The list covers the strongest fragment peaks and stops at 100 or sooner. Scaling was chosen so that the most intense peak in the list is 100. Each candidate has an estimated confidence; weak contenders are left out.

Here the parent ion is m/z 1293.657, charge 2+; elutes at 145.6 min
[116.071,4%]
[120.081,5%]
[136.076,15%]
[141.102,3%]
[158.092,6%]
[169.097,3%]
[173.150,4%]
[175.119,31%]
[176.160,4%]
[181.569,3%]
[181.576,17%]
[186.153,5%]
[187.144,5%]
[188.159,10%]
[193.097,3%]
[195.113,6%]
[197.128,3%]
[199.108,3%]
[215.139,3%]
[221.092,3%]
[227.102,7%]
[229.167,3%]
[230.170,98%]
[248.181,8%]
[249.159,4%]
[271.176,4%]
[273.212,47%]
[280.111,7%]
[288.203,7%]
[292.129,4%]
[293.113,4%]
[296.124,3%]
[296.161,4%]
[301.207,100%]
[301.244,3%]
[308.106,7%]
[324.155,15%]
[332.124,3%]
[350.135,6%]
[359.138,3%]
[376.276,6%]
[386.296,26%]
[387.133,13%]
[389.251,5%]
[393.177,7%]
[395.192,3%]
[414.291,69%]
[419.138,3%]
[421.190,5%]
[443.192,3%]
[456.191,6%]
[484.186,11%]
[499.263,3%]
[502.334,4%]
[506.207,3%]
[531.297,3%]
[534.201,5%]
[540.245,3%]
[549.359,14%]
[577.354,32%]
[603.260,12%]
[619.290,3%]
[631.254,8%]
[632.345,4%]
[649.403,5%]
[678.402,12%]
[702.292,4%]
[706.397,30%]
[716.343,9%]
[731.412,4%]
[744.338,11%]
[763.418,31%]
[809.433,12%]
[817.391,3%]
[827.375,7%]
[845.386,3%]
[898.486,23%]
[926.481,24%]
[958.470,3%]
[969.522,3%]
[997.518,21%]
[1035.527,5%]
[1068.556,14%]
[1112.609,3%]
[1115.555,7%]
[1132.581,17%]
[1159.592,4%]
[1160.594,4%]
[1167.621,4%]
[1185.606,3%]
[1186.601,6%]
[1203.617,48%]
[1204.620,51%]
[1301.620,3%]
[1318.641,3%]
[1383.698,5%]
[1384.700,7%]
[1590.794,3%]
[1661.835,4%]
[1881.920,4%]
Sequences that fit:
* [TMT6plex]-ALYEGYAAVTDAPPEC[Carbamidomethyl]FLTLR: 99%
Modified residues: a TMT 6/10/11-plex tag on the N-terminus and carbamidomethylation on C16; Formula: C115[13C]4H181N26[15N]O35S; Calculated monoisotopic mass: 2585.3039 Da; Backbone bonds with an ion: 19 of 20; Protein: Dipeptidyl peptidase 3 (Dpp3, Q99KK7); Location: 639-659; Species: Mus musculus; Order not fixed by the main ion series: P14-E15
Matched peaks:
* 175.119 = y(1)
* 288.203 = y(2)
* 389.251 = y(3)
* 502.334 = y(4)
* 649.403 = y(5)
* 809.433 = y(6)
* 1035.527 = y(8)
* 1132.581 = y(9)
* 1203.617 = y(10)
* 1318.641 = y(11)
* 301.207 = b(1)
* 414.291 = b(2)
* 577.354 = b(3)
* 706.397 = b(4)
* 763.418 = b(5)
* 926.481 = b(6)
* 997.518 = b(7)
* 1068.556 = b(8)
* 1167.621 = b(9)
* 1383.698 = b(11)
* 158.092 = y(1)-17
* 271.176 = y(2)-17
* 1115.555 = y(9)-17
* 1185.606 = y(10)-18
* 1186.601 = y(10)-17
* 1301.620 = y(11)-17
* 273.212 = a(1)
* 386.296 = a(2)
* 549.359 = a(3)
* 678.402 = a(4)
* 898.486 = a(6)
* 969.522 = a(7)
* 141.102 = int. AP-28
* 169.097 = int. AP
* 187.144 = int. LT-28
* 193.097 = int. GY-28
* 195.113 = int. PP
* 197.128 = int. LT-18
* 199.108 = int. PE-28
* 215.139 = int. LT
* 221.092 = int. GY
* 227.102 = int. PE
* 280.111 = int. C[Carbamidomethyl]F-28
* 292.129 = int. GYA
* 293.113 = int. YE
* 308.106 = int. C[Carbamidomethyl]F
* 324.155 = int. PPE
* 332.124 = int. YEG-18
* 350.135 = int. YEG
* 387.133 = int. PEC[Carbamidomethyl]
* 395.192 = int. APPE
* 421.190 = int. C[Carbamidomethyl]FL
* 484.186 = int. PPEC[Carbamidomethyl]
* 534.201 = int. PEC[Carbamidomethyl]F
* 631.254 = int. PPEC[Carbamidomethyl]F
* 744.338 = int. PPEC[Carbamidomethyl]FL
* 120.081 = imm F
* 136.076 = imm Y
* 230.170 = intact tag
* 1204.620 = y(10)+i
* 1384.700 = b(11)+i

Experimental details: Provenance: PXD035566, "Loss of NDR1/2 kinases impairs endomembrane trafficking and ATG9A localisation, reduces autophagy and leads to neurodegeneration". Species: Mus musculus. Sample details: strain: C57BL/6J background; material: hippocampus; time: postnatal day 20; extract: total proteome (phospho-enrichment flow-through), high-pH reversed-phase fraction; tmt mix: 5 control and 5 Ndr1/2 double knockout hippocampi; fraction: high-pH fraction 4. The digest was prepared with trypsin. The fragmentation method was HCD, and the measurements were made on Orbitrap Eclipse.